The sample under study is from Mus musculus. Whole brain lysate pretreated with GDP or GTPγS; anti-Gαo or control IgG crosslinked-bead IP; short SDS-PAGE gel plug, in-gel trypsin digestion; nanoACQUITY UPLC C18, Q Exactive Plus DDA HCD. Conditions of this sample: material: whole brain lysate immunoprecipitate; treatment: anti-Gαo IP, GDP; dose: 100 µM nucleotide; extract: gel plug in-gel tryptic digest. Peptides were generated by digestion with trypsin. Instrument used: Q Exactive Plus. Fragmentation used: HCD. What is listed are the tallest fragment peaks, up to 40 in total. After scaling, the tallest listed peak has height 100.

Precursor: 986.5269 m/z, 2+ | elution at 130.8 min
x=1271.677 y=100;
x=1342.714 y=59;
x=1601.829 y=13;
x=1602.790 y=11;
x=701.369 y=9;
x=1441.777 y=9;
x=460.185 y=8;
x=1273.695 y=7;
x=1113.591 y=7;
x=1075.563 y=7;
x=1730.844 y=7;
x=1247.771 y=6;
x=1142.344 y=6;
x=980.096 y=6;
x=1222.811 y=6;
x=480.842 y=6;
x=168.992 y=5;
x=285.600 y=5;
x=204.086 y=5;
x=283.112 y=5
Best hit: LKEC[Carbamidomethyl]VAPVLNVLTEC[Carbamidomethyl]AR
Confidence: very likely
Next best: n/a
Modified residues: carbamidomethylation on C4 and carbamidomethylation on C15; Calculated mass: 1971.0282 Da; Cleavages seen: 6 of 16
Annotation: [(1075.563, "y9"), (1271.677, "y11"), (1342.714, "y12"), (1441.777, "y13"), (1601.829, "y14"), (1730.844, "y15"), (701.369, "b6"), (460.185, "internal-EC[Carbamidomethyl]VA")]